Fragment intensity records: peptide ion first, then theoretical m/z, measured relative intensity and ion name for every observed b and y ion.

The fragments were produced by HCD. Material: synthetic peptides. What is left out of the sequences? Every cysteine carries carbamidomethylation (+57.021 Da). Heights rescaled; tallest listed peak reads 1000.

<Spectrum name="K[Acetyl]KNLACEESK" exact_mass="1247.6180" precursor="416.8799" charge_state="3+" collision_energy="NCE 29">
<mz>147.1128 234.1448 263.6710 299.2078 326.6340 362.1525 363.1874 379.2049 413.2507 492.2300 526.3348 539.7635 597.3719 652.2607 723.2978 757.4025</mz>
<intensity>120 300 50 80 110 10 150 10 260 230 360 30 120 1000 160 20</intensity>
<label>"y1" "y2" "b4^2" "b2" "y5^2" "y6^2" "y3" "b6^2" "b3" "y4" "b4" "y9^2" "b5" "y5" "y6" "b6"</label>
</Spectrum>

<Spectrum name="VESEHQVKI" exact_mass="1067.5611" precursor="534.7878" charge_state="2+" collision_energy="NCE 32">
<mz>132.1019 229.1183 260.1969 312.6950 316.1503 359.2653 420.7323 469.2405 485.2536 487.3239 582.2518 624.3828 710.3104 753.4254 809.3788 840.4574 937.4738 969.5000</mz>
<intensity>125 788 500 75 112 38 288 112 275 112 250 325 825 88 587 1000 62 400</intensity>
<label>"y1" "b2" "y2" "y5^2" "b3" "y3" "y7^2" "b8^2" "y8^2" "y4" "b5" "y5" "b6" "y6" "b7" "y7" "b8" "y8"</label>
</Spectrum>

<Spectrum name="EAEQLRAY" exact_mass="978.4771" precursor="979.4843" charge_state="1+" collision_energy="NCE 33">
<mz>182.0812 201.0870 330.1296 409.2194 458.1881 522.3035 571.2722 650.3621 727.3734 798.4105 850.4418</mz>
<intensity>70 150 270 210 590 210 170 970 930 530 1000</intensity>
<label>"y1" "b2" "b3" "y3" "b4" "y4" "b5" "y5" "b6" "b7" "y7"</label>
</Spectrum>

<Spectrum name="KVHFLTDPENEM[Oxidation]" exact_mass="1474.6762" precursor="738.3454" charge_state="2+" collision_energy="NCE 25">
<mz>166.0532 228.1707 295.0958 365.2296 409.1388 512.2980 534.2797 591.3011 625.3820 635.2341 655.8224 726.4297 750.2610 841.4567 851.3087 964.3928 1067.5520 1111.4612 1181.5950 1248.5201 1310.6376</mz>
<intensity>486 57 229 229 257 200 57 171 314 1000 571 229 171 971 86 57 286 57 229 57 229</intensity>
<label>"y1" "b2" "y2" "b3" "y3" "b4" "b9^2" "b10^2" "b5" "y5" "b11^2" "b6" "y6" "b7" "y7" "y8" "b9" "y9" "b10" "y10" "b11"</label>
</Spectrum>